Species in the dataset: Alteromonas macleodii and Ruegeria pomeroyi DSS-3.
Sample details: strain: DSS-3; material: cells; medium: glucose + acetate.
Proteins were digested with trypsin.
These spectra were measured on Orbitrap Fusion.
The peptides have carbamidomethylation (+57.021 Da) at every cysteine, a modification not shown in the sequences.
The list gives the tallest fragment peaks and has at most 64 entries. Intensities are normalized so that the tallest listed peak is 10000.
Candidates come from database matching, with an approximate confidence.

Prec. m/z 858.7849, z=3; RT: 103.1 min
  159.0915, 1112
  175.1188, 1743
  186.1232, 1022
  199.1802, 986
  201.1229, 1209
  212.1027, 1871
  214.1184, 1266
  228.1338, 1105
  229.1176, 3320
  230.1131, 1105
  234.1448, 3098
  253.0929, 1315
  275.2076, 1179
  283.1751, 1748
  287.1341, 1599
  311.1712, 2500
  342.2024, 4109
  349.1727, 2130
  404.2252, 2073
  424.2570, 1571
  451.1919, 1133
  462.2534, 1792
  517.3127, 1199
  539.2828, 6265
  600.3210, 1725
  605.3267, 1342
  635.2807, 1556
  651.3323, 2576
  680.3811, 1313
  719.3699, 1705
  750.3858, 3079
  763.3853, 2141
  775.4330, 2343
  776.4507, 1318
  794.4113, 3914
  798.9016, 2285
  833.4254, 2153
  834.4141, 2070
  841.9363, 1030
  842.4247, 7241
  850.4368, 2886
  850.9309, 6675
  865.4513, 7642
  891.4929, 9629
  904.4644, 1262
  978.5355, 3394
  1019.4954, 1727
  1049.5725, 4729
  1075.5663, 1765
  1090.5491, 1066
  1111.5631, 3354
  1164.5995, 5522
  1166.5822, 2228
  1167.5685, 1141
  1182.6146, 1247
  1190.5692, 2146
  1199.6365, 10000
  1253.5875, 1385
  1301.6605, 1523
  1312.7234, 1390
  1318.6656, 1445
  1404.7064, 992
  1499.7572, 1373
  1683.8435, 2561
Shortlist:
1. [-17.0265]-QLKPGGVLDPSPTHDAIANYIGATR [secure]
Modifications: cyclisation to pyroglutamate on the N-terminus; Chemical formula: C114H180N32O36; Calculated mass: 2573.3238 Da; Precursor error: +3.5 ppm; Bonds covered: 12 of 24; Protein: Transcriptional regulator, Crp/Fnr family (SPOA0206, Q5LL23); Location: 174-198; Protein's organism: Ruegeria pomeroyi; Residues whose order the peaks leave open: Q1-K3, P4-D9, P10-S11, P12-T13, N19-Y20, G22-T24
Explained peaks:
| m/z | ion |
|---|---|
| 175.12 | y1 |
| 201.12 | int(LD-CO) |
| 212.10 | int(PGG) |
| 214.12 | int(GGV) |
| 229.12 | int(LD) |
| 230.11 | int(GAT) |
| 253.09 | int(HD) |
| 283.18 | int(KPG) |
| 311.17 | int(PGGV) |
| 404.23 | y4 |
| 424.26 | int(PGGVL) |
| 451.19 | int(PTHD) |
| 517.31 | y5 |
| 539.28 | int(PGGVLD) |
| 635.28 | int(PSPTHD) |
| 651.33 | y12++ |
| 750.39 | y14++ |
| 763.39 | b15++ |
| 794.41 | y7 |
| 798.90 | b16++ |
| 833.43 | y16-H2O++ |
| 842.42 | y16++ |
| 865.45 | y8 |
| 891.49 | b9 |
| 978.54 | y9 |
| 1049.57 | y10 |
| 1111.56 | y22++ |
| 1164.60 | y11 |
| 1301.66 | y12 |
| 1499.76 | y14 |
| 1683.84 | y16 |
Further peaks fit a co-eluting peptide: QSALKDQLDAWIDSK, 2+, precursor 859.44. Ions: y2 234.14, b3 287.13, y3 349.17, y4 462.25, y6 719.37, y10 1190.57, y11 1318.67